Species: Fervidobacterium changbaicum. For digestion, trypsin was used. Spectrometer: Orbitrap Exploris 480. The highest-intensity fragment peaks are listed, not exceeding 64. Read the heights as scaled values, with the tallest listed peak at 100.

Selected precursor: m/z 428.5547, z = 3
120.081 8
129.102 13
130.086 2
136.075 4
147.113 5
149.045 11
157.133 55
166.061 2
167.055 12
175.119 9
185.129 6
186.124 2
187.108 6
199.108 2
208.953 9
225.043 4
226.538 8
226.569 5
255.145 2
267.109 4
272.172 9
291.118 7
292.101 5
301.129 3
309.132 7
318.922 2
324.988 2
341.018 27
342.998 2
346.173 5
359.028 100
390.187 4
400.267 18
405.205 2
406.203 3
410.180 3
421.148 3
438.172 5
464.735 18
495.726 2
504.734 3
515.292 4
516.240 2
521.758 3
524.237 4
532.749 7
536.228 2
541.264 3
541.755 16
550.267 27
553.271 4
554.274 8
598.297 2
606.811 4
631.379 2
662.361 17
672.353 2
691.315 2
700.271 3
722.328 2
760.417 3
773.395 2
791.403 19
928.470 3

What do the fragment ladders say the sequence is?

Precursor: m/z 428.5547; charge: 3+; neutral mass: 1282.642 Da.

Take water plus a proton (19.018) as the start and read the y series from the C-terminus:
y1 175.119: +156.101 = R
y2 272.172: +97.053 = P
y3 400.267: +128.095 = K
y4 515.292: +115.025 = D
y5 662.361: +147.069 = F
y6 791.403: +129.042 = E
y7 928.470: +137.067 = H
From the last y ion to the intact peptide (MH+): 355.18 = a gap of unknown composition

Reading, N- to C-terminus: (355.18 Da)HEFDKPR (unresolved stretches are given as masses).

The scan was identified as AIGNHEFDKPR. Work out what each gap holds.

AIGN accounts for the 355.18 gap (calc. 355.186).
Whole peptide: calculated 1282.642 Da, measured 1282.642.

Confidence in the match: secure, 99%
Peaks accounted for: Imm-F = 120.081 | a2 = 157.133 | y1 = 175.119 | b2 = 185.129 | y2-NH3 = 255.145 | internal HE = 267.109 | y2 = 272.172 | internal GNH = 309.132 | y3 = 400.267 | internal GNHE = 438.172 | y7++ = 464.735 | y4 = 515.292 | y8++ = 521.758 | y9-H2O++ = 541.264 | y9-NH3++ = 541.755 | y9++ = 550.267 | y10-NH3++ = 598.297 | y10++ = 606.811 | y5 = 662.361 | y6-H2O = 773.395 | y6 = 791.403 | y7 = 928.470